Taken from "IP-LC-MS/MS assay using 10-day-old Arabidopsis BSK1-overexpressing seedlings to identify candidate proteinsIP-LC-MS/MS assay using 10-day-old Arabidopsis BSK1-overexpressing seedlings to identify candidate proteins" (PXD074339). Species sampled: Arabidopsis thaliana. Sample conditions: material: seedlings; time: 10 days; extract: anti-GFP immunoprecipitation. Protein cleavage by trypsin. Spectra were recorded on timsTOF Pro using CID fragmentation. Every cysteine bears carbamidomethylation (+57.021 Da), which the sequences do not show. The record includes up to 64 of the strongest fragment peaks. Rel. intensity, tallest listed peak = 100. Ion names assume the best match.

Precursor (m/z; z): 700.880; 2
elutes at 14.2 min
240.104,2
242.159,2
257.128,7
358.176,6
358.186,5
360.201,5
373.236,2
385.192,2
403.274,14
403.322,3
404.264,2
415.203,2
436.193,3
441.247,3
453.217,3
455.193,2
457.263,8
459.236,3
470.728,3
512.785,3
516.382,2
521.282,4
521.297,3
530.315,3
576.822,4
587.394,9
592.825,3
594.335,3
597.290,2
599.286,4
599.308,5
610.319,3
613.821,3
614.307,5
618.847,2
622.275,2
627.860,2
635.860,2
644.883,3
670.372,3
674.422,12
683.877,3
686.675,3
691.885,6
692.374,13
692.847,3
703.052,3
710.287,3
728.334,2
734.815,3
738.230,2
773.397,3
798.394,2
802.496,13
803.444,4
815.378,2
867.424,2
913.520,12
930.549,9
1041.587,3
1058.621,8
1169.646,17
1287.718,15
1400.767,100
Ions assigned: 358.176: int(TQQ), 403.274: y4, 453.217: b4-H2O, 457.263: y9-NH3 2+, 521.297: y10-NH3 2+, 587.394: y6, 599.286: b5, 674.422: y7, 691.885: p-H2O 2+, 692.374: p-NH3 2+, 802.496: y8, 913.520: y9-NH3, 930.549: y9, 1041.587: y10-NH3, 1169.646: y11-NH3, 1287.718: y12, 1400.767: p
Possible identities:
* [Acetyl]-ATQQQQSAIKGAK: very strong
Mods: acetylation on the N-terminus; Chemical formula: C58H101N19O21; Monoisotopic mass: 1399.7419 Da; Matched intensity: 63%; Bonds covered: 6 of 12; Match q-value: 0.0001; Order not shown by the fragments: T2-Q4, A8-I9, K10-K13